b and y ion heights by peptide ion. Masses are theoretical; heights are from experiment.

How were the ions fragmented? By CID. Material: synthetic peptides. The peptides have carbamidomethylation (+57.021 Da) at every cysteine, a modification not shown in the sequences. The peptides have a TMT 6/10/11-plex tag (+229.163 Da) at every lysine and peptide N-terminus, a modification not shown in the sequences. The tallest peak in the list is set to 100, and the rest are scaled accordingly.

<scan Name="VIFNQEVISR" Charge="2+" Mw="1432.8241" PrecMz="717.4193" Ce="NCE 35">
<mz>262.151 302.177 329.239 375.235 442.323 474.303 553.304 589.391 603.346 731.405 831.493 845.448 960.535 992.516 1059.604 1105.600 1172.688 1259.720</mz>
<abundance>4 3 51 4 39 34 1 23 6 5 15 26 57 69 37 100 20 15</abundance>
<annotation>"y2" "y5^2" "b1" "y3" "b2" "y4" "y9^2" "b3" "y5" "y6" "b5" "y7" "b6" "y8" "b7" "y9" "b8" "b9"</annotation>
</scan>

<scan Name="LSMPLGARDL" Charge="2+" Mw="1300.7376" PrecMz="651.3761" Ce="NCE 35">
<mz>247.129 343.254 403.230 430.286 436.737 474.267 528.315 531.289 561.327 585.829 644.373 658.380 741.425 771.464 828.485 872.466 899.522 959.498</mz>
<abundance>2 17 2 20 1 2 42 9 37 100 2 3 40 26 14 17 14 55</abundance>
<annotation>"y2" "b1" "y3" "b2" "y8^2" "y4" "b8^2" "y5" "b3" "b9^2" "y6" "b4" "y7" "b5" "b6" "y8" "b7" "y9"</annotation>
</scan>

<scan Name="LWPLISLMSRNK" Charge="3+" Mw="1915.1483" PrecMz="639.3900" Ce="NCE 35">
<mz>323.714 343.254 376.276 489.292 490.319 529.334 532.808 589.350 626.386 645.892 646.420 694.418 713.926 733.452 739.470 770.947 787.458 852.555 864.492 939.586 977.576 1052.671 1064.608 1177.693 1183.711 1387.829</mz>
<abundance>1 28 11 4 18 31 4 9 3 2 2 100 6 3 17 8 95 7 4 8 2 3 6 2 1 4</abundance>
<annotation>"y3^2" "b1" "y1" "y6^2" "y2" "b2" "y7^2" "y8^2" "b3" "y9^2" "y3" "y10^2" "b10^2" "y4" "b4" "b11^2" "y11^2" "b5" "y5" "b6" "y6" "b7" "y7" "y8" "b8" "y10"</annotation>
</scan>

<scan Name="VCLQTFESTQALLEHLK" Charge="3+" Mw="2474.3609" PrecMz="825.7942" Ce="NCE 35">
<mz>313.713 329.239 376.276 378.234 434.776 489.269 491.318 526.837 602.353 626.419 641.390 684.906 730.412 749.427 755.461 831.460 868.545 873.485 937.515 978.528 981.629 994.057 1050.553 1052.667 1074.072 1107.571 1180.725 1194.603 1281.773 1295.650 1368.805 1423.709 1494.746 1497.847 1607.830 1720.914 1849.957</mz>
<abundance>16 8 94 9 8 97 11 12 22 100 8 8 55 33 86 25 66 5 11 34 36 67 62 22 23 45 5 19 3 9 2 3 12 3 8 3 6</abundance>
<annotation>"y3^2" "b1" "y1" "y4^2" "y5^2" "b2" "y6^2" "y7^2" "b3" "y3" "y9^2" "y10^2" "b4" "y11^2" "y4" "b5" "y5" "y13^2" "y14^2" "b6" "y6" "y15^2" "b16^2" "y7" "y16^2" "b7" "y8" "b8" "y9" "b9" "y10" "b10" "b11" "y11" "b12" "b13" "b14"</annotation>
</scan>

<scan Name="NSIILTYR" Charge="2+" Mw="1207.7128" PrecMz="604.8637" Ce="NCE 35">
<mz>175.119 338.182 344.213 431.245 433.261 439.230 544.329 552.314 657.413 665.398 770.497 778.482 865.514 871.545 1034.608</mz>
<abundance>10 10 22 24 5 11 54 19 100 27 83 21 44 57 17</abundance>
<annotation>"y1" "y2" "b1" "b2" "y7^2" "y3" "b3" "y4" "b4" "y5" "b5" "y6" "y7" "b6" "b7"</annotation>
</scan>

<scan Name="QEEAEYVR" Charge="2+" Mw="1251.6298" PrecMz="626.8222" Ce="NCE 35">
<mz>274.187 358.229 437.251 487.271 566.293 616.314 637.330 687.351 766.373 816.394 895.416 979.457 1078.525</mz>
<abundance>2 15 55 22 3 34 31 16 25 100 23 49 35</abundance>
<annotation>"y2" "b1" "y3" "b2" "y4" "b3" "y5" "b4" "y6" "b5" "y7" "b6" "b7"</annotation>
</scan>

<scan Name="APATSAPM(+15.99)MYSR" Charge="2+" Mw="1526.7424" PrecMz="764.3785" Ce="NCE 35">
<mz>262.151 301.207 398.260 400.675 425.214 469.297 556.255 570.345 614.278 657.377 728.414 800.343 871.380 958.412 972.502 1059.460 1103.543 1130.497 1227.550 1266.606 1353.638</mz>
<abundance>1 66 2 1 1 6 3 9 6 12 35 15 6 8 4 7 4 3 100 3 4</abundance>
<annotation>"y2" "b1" "b2" "y6^2" "y3" "b3" "y4" "b4" "y11^2" "b5" "b6" "y6" "y7" "y8" "b8" "y9" "b9" "y10" "y11" "b10" "b11"</annotation>
</scan>